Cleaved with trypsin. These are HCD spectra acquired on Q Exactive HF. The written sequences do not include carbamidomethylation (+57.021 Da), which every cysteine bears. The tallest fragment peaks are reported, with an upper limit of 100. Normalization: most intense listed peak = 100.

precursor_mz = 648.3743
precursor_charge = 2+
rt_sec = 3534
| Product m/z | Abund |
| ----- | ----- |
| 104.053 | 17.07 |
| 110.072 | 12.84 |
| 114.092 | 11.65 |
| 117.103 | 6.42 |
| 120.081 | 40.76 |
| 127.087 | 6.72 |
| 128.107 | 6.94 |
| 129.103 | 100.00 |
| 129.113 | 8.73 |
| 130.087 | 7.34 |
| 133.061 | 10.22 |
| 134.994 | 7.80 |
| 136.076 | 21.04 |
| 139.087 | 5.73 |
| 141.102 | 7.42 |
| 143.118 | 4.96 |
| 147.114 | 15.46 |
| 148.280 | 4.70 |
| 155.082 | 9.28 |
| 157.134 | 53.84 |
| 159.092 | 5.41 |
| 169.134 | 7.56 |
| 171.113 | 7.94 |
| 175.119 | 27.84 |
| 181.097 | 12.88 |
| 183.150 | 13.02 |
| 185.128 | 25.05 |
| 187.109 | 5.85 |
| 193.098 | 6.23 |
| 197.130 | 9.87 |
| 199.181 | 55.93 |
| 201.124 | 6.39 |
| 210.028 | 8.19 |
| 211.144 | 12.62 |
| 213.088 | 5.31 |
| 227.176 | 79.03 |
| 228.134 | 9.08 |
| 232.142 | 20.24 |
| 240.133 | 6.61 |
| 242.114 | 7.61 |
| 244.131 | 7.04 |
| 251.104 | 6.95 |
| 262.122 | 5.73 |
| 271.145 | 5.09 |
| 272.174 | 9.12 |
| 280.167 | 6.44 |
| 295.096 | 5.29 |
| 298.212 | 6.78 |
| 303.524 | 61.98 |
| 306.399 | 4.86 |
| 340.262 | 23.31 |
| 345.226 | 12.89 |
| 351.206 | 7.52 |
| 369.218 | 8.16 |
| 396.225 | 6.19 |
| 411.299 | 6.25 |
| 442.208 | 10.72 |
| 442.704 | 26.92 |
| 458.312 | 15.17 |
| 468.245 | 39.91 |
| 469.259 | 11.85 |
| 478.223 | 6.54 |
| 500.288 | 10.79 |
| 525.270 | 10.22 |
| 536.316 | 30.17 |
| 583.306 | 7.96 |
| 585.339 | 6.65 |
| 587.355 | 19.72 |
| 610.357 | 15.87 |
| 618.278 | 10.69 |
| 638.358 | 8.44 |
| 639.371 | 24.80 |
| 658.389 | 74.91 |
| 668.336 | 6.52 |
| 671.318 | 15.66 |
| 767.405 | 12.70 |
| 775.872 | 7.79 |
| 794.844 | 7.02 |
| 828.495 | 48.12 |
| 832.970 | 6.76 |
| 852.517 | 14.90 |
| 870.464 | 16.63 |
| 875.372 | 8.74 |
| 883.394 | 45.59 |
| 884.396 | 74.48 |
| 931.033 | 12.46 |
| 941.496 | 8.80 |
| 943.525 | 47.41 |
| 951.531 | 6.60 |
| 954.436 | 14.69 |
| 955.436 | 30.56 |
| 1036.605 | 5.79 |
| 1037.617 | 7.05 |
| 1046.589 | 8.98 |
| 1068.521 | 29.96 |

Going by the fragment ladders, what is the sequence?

Precursor neutral mass is 1294.734 Da (m/z 648.3743, charge state 2+).

y ions, from the C-terminus, starting at water plus a proton (19.018):
y1 175.119: +156.101 = R
y2 232.142: +57.023 = G
y3 345.226: +113.084 = L/I
y4 458.312: +113.086 = L/I
y5 587.355: +129.043 = E
y6 658.389: +71.034 = A
y8 828.495: +170.106 = a gap, perhaps A + V, or G + L/I
y9 943.525: +115.030 = D
From the final y ion to the full peptide (MH+): 352.22 = an unassigned stretch

The b-ion series, read from the N-terminus, with a start of 1.007 (one proton):
b(n) 468.245: +467.238 = an unassigned stretch
b(n) 525.270: +57.025 = G
b(n) 638.358: +113.088 = L/I
b(n) 951.531: +313.173 = an unassigned stretch
Delta (MH+ - H2O - last b): 326.20 = an unassigned stretch

Result: [352.22]DGLAELLGR, incomplete where a mass is shown. Read L as L or I.

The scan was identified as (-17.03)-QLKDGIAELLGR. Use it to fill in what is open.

The gap of 352.22 is (-17.03)-QLK, calculated 352.211.
Calculated mass 1294.725 Da; observed 1294.734 Da.

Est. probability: 99%
Assignments:
129.113	imm. R
175.119	y1
197.130	a2
232.142	y2
345.226	y3
458.312	y4
468.245	b4
525.270	b5
536.316	y10++
587.355	y5
610.357	a6
638.358	b6
639.371	prec-H2O++
658.389	y6
828.495	y8
943.525	y9
951.531	b9
1046.589	b10-H2O